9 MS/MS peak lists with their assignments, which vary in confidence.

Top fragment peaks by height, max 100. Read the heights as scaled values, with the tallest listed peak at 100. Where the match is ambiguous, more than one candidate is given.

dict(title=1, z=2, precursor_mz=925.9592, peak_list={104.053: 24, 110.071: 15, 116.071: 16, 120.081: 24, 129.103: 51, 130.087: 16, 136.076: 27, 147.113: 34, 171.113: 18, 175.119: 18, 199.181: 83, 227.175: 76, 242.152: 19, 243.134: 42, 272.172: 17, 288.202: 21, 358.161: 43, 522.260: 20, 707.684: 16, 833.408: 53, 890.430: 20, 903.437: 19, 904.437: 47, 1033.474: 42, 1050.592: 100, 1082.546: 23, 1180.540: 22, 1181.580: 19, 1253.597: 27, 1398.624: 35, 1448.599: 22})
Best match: LLEDLSFEAPDVTME(+14.02)K
Estimated probability: 40%
Ion assignments:
147.113 → y1
522.260 → y4
833.408 → y7
904.437 → y8
227.175 → b2
129.103 → y1-H2O
130.087 → y1-NH3
199.181 → a2
243.134 → int. LE
358.161 → int. LED
104.053 → imm M
120.081 → imm F

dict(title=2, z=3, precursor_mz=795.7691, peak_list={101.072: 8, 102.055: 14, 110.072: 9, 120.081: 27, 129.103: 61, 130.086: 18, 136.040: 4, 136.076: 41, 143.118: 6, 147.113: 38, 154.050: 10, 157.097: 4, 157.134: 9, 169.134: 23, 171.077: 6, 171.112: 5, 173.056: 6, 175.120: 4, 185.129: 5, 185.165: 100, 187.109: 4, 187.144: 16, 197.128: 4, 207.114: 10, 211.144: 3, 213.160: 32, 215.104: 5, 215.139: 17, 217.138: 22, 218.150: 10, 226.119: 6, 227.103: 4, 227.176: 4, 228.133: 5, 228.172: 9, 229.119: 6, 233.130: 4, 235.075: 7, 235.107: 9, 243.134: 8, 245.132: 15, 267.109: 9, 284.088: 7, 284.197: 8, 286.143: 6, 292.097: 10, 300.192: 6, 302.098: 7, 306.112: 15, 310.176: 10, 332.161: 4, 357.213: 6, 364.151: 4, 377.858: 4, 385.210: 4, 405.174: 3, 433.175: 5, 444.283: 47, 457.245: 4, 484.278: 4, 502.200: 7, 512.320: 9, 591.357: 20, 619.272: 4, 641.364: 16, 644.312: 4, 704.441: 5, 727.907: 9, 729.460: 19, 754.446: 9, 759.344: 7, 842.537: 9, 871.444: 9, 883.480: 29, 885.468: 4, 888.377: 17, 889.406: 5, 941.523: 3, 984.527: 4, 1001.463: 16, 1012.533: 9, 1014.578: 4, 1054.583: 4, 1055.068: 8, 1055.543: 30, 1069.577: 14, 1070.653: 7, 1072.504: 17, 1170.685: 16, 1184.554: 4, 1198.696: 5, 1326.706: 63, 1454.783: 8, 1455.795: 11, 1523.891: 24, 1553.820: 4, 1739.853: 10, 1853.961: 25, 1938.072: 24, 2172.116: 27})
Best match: LVSM(+15.99)GLDVVKPSGAFYIFPSIK selected as M+1
Estimated probability: 90%
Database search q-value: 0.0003 | Source protein: Probable N-acetyl-LL-diaminopimelate aminotransferase (dapX, P16524) | Residues: 301-322 | Residues the ladder does not order: L1-V2, G5-V9, P11-A14, F15-Y16, P19-I21
Ion assignments:
147.113 → y1
444.283 → y4
591.357 → y5
704.441 → y6
1014.578 → y8
1326.706 → y12
1454.783 → y13
727.907 → y13^2
1938.072 → y18
2172.116 → y20
213.160 → b2
300.192 → b3
129.103 → y1-H2O
130.086 → y1-NH3
185.165 → a2
292.097 → int. SM(+15.99)G
332.161 → int. FPS
385.210 → int. GLDV
433.175 → int. M(+15.99)GLD
120.081 → imm F
136.076 → imm Y
1455.795 → y13 isotope

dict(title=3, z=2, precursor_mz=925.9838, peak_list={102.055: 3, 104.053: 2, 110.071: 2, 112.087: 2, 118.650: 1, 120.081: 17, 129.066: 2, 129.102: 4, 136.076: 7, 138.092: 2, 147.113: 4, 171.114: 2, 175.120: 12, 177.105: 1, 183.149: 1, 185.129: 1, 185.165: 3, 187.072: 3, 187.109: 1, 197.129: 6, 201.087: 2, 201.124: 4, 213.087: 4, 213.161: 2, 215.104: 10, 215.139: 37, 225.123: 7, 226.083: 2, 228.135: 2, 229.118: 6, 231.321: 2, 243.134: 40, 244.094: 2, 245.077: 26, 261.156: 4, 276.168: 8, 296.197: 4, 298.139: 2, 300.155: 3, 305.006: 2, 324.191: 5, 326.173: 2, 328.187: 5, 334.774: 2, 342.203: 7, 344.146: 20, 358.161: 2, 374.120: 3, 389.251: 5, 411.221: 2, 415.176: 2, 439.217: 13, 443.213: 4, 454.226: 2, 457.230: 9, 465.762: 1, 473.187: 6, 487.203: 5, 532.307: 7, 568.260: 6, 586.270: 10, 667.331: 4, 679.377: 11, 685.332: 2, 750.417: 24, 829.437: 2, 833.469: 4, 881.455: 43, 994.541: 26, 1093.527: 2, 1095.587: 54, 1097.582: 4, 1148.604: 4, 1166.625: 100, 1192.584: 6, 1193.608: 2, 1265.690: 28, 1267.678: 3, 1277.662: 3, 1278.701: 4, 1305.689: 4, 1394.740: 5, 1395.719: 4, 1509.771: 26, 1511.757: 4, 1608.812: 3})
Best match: ELVDEVATLMAFE(+14.02)ITR
Estimated probability: 90%
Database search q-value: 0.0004 | Source protein: Uracil phosphoribosyltransferase (upp, P39149) | Residues: 31-46 | Residues the ladder does not order: E1-L2
Ion assignments:
175.120 → y1
276.168 → y2
389.251 → y3
532.307 → y4
679.377 → y5
750.417 → y6
881.455 → y7
994.541 → y8
1095.587 → y9
1166.625 → y10
1265.690 → y11
1394.740 → y12
1509.771 → y13
1608.812 → y14
243.134 → b2
342.203 → b3
457.230 → b4
586.270 → b5
685.332 → b6
1148.604 → y10-H2O
225.123 → b2-H2O
324.191 → b3-H2O
439.217 → b4-H2O
568.260 → b5-H2O
667.331 → b6-H2O
102.055 → a1
215.139 → a2
171.114 → int. VA
185.165 → int. LV-CO
187.109 → int. VD-CO
201.124 → int. EV-CO
213.161 → int. LV
215.104 → int. VD
229.118 → int. EV
245.077 → int. DE
300.155 → int. EVA
328.187 → int. LVD
344.146 → int. VDE
443.213 → int. VDEV
104.053 → imm M
112.087 → imm R-NH3
120.081 → imm F

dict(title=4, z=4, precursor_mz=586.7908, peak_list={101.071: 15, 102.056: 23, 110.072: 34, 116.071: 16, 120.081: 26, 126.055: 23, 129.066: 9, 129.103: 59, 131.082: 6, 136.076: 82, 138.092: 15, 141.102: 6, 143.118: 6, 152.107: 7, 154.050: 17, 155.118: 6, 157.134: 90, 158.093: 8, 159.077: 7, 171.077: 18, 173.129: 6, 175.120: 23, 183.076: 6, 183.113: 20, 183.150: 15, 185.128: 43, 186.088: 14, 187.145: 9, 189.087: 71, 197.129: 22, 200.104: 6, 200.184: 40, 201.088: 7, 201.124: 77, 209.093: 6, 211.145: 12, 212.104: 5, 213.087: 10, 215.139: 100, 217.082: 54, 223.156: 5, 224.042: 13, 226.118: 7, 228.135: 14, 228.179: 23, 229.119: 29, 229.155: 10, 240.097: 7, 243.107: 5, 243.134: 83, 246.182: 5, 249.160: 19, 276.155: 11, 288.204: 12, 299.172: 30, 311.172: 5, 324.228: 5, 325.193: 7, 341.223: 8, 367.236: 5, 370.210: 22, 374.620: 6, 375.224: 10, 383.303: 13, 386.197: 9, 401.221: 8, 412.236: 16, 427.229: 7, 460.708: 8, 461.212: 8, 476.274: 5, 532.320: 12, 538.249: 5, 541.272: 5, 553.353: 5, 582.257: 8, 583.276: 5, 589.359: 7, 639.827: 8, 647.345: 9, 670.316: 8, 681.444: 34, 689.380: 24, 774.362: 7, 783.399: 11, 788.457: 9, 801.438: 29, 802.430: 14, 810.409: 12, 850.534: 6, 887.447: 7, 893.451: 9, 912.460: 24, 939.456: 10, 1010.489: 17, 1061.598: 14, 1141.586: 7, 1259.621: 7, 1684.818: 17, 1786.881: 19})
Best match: SEIDLTGSYVHTKEELEHGAK selected as M+1
Estimated probability: 98%
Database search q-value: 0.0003 | Source protein: Nitric oxide synthase oxygenase (nos, O34453) | Residues: 37-57 | Residues the ladder does not order: S1-E2, I3-L5, G7-V10, T12-K13, E15-L16, G19-K21
Ion assignments:
138.092 → y3^2
412.236 → y4
541.272 → y5
783.399 → y7
912.460 → y8
1141.586 → y10
639.827 → y11^2
1684.818 → y15
893.451 → y16^2
217.082 → b2
129.103 → y1-H2O
201.124 → y2-NH3
189.087 → a2
102.056 → imm E
110.072 → imm H
136.076 → imm Y

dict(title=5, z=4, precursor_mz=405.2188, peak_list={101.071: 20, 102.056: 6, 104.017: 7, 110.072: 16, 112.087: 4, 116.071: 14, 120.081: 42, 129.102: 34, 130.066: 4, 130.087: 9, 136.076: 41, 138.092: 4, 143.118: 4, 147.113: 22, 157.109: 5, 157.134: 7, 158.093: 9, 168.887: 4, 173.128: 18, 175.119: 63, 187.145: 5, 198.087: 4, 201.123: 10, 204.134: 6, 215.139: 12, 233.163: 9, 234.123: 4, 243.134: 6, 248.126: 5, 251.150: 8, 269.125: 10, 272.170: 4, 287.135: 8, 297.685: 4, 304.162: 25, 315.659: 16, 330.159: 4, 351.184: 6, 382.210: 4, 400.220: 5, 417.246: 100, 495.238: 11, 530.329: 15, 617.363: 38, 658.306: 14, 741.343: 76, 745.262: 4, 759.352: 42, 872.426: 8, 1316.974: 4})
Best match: RGHSGYTLQSILER selected as M+1
Estimated probability: 99%
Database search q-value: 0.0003 | Source protein: Uncharacterized protein YaaO (yaaO, P37536) | Residues: 325-338 | Residues the ladder does not order: R1-H3, S4-G5
Ion assignments:
175.119 → y1
304.162 → y2
417.246 → y3
530.329 → y4
617.363 → y5
351.184 → b3
495.238 → b5
248.126 → b5^2
658.306 → b6
759.352 → b7
872.426 → b8
157.109 → y1-H2O
158.093 → y1-NH3
287.135 → y2-NH3
400.220 → y3-NH3
741.343 → b7-H2O
173.128 → int. SI-CO
187.145 → int. TL-CO
201.123 → int. SI
215.139 → int. TL
243.134 → int. LE
101.071 → imm Q
102.056 → imm E
110.072 → imm H
112.087 → imm R-NH3
136.076 → imm Y

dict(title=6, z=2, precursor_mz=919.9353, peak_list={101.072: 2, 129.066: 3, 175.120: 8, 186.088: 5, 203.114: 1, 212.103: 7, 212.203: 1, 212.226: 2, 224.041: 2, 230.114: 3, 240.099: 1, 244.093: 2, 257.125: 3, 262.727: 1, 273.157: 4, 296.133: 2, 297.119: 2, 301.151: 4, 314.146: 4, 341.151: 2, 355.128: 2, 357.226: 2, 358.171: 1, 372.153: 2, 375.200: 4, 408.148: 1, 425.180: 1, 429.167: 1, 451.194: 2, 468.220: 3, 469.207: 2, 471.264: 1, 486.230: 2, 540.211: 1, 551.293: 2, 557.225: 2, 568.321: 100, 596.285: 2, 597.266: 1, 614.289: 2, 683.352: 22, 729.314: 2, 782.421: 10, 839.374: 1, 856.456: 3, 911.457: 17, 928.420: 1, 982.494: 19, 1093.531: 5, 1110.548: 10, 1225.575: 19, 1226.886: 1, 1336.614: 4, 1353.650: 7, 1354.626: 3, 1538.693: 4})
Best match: not identified

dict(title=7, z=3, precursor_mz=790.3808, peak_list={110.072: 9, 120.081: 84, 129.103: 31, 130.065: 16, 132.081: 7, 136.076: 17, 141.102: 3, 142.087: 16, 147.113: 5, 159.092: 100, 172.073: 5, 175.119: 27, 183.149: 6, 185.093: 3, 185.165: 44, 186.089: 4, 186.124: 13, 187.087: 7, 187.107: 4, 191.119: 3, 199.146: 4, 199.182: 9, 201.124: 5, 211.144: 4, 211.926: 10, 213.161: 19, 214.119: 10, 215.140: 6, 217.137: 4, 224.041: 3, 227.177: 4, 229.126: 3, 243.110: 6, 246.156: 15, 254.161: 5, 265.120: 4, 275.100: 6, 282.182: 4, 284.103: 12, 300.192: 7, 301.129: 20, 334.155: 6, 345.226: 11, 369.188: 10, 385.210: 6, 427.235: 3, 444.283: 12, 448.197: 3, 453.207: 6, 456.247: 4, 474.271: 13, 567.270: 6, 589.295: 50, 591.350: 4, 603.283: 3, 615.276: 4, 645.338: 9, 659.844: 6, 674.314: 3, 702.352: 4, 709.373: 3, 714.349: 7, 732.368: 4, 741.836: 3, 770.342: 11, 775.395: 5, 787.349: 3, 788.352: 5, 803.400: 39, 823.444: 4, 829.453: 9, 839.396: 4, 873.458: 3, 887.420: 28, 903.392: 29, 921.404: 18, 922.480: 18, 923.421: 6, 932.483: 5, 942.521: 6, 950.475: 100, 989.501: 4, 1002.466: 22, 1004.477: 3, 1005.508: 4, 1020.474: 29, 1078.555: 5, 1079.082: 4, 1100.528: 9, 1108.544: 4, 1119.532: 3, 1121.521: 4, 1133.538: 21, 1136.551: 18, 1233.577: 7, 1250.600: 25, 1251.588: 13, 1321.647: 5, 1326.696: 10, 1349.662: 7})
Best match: RPDYISAFWNVVNW(+31.99)DEVAR
Estimated probability: 90%
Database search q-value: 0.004 | Source protein: Superoxide dismutase [Mn] (sodA, P54375) | Residues: 178-196 | Residues the ladder does not order: R1-P2, Y4-I5, N13-W14
Ion assignments:
175.119 → y1
246.156 → y2
345.226 → y3
474.271 → y4
589.295 → y5
921.404 → y7
1020.474 → y8
1119.532 → y9
1233.577 → y10
254.161 → b2
369.188 → b3
645.338 → b5
732.368 → b6
803.400 → b7
950.475 → b8
1136.551 → b9
1250.600 → b10
1349.662 → b11
229.126 → y2-NH3
903.392 → y7-H2O
1002.466 → y8-H2O
714.349 → b6-H2O
922.480 → a8
186.124 → int. NV-CO
199.146 → int. VV
201.124 → int. IS
214.119 → int. NV
301.129 → int. WN
334.155 → int. FW
448.197 → int. FWN
120.081 → imm F
136.076 → imm Y
159.092 → imm W

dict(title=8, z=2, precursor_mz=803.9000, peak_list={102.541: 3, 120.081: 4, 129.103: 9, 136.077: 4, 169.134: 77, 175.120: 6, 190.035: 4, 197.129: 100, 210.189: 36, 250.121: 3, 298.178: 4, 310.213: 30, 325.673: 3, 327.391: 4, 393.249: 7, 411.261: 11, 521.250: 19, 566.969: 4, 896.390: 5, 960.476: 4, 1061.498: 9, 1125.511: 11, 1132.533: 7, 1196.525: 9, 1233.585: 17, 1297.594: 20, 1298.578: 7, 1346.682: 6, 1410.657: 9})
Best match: PVITATQM(+15.99)LDSMQR
Estimated probability: 98%
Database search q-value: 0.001 | Source protein: Pyruvate kinase (pyk, P80885) | Residues: 273-286 | Residues the ladder does not order: P1-V2, T6-Q7, M8-D10, S11-Q13
Ion assignments:
175.120 → y1
521.250 → y4
896.390 → y7
1125.511 → y9
1196.525 → y10
1297.594 → y11
1410.657 → y12
197.129 → b2
310.213 → b3
411.261 → b4
1233.585 → y11-CH4SO
1346.682 → y12-CH4SO
393.249 → b4-H2O
169.134 → a2

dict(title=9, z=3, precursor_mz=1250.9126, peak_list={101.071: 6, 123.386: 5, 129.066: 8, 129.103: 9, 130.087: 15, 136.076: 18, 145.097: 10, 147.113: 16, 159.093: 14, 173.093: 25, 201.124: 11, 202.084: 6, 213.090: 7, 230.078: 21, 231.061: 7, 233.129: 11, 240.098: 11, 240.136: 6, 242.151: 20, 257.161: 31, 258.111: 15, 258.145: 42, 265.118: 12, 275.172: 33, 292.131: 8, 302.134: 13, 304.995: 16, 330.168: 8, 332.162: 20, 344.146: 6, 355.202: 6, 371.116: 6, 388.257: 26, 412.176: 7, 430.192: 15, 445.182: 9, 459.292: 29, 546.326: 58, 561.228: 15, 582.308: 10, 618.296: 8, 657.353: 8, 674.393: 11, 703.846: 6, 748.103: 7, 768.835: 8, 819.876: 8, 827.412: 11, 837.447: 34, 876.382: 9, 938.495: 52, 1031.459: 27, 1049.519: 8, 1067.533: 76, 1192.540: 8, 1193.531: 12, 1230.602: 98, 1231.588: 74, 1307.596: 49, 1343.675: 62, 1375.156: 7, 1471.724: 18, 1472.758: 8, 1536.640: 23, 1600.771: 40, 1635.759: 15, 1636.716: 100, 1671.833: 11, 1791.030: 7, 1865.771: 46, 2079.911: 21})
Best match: NDPYALHVN(-17.03)GEIDDVDDITAEQLYETYQSAIQK
Estimated probability: 65%
Ion assignments:
147.113 → y1
275.172 → y2
388.257 → y3
459.292 → y4
546.326 → y5
674.393 → y6
837.447 → y7
938.495 → y8
1067.533 → y9
1230.602 → y10
1343.675 → y11
1471.724 → y12
1600.771 → y13
1671.833 → y14
230.078 → b2
561.228 → b5
1193.531 → b11
1536.640 → b14
768.835 → b14^2
1635.759 → b15
1865.771 → b17
2079.911 → b19
129.103 → y1-H2O
130.087 → y1-NH3
257.161 → y2-H2O
258.145 → y2-NH3
657.353 → y6-NH3
1049.519 → y9-H2O
827.412 → y14-H2O^2
1031.459 → b19-H2O^2
202.084 → a2
145.097 → int. TA-CO
173.093 → int. TA
213.090 → int. DP
231.061 → int. DD
240.098 → int. EQ-H2O
242.151 → int. QL
258.111 → int. EQ
265.118 → int. TY
292.131 → int. YQ
302.134 → int. TAE
330.168 → int. DIT
332.162 → int. PYA
344.146 → int. IDD
430.192 → int. TAEQ
582.308 → int. PYALH
101.071 → imm Q
136.076 → imm Y

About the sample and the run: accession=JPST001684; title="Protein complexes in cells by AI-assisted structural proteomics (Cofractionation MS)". The sample originates from Bacillus subtilis subsp. subtilis str. 168. The proteins underwent trypsin digestion. The mass spectrometer used for acquisition was Q Exactive.